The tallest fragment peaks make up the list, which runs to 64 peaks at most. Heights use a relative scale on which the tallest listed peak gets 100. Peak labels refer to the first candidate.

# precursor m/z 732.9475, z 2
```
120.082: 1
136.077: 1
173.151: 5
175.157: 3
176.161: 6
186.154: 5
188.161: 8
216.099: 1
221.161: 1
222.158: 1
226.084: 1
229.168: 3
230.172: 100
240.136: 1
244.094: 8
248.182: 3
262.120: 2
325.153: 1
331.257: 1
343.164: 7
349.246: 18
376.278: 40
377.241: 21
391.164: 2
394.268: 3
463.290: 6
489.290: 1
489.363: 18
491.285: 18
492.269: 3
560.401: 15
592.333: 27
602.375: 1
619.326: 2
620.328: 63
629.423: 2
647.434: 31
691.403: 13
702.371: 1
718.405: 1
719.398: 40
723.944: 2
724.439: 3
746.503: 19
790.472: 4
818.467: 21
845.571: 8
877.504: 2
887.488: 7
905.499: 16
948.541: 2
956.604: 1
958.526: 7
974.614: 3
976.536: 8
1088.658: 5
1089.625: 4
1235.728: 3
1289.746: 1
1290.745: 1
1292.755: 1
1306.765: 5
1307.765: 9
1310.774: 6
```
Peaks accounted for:
376.28	y1+
489.36	y2+
560.40	y3+
647.43	y4+
746.50	y5+
845.57	y6+
974.61	y7+
1088.66	y8+
377.24	b1+
491.29	b2+
620.33	b3+
719.40	b4+
818.47	b5+
905.50	b6+
976.54	b7+
1089.63	b8+
629.42	y4-H2O+
956.60	y7-H2O+
702.37	b4-NH3+
887.49	b6-H2O+
958.53	b7-H2O+
349.25	a1+
463.29	a2+
592.33	a3+
691.40	a4+
790.47	a5+
877.50	a6+
948.54	a7+
723.94	parent-H2O++
724.44	parent-NH3++
216.10	internal NE-CO
226.08	internal NE-H2O
244.09	internal NE
325.15	internal NEV-H2O
343.16	internal NEV
120.08	imm F
230.17	cleaved tag
Best hit: (tmt)-FNEVVSALK(tmt) (confidence 0.99)
Explained intensity: 87%
Bond coverage: 8 of 8
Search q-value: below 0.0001
Protein: Unconventional myosin-VI (Myo6, Q64331)
Residues: 853-861
Organism: Mus musculus

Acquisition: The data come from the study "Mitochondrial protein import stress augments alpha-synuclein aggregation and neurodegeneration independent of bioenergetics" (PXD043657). The sample material stems from Mus musculus. Sample details: material: spinal cord, Triton X-100 insoluble fraction; extract: 0.5% Triton X-100 insoluble fraction. Enzymatic digestion was performed using trypsin. Data were collected on Orbitrap Fusion Lumos.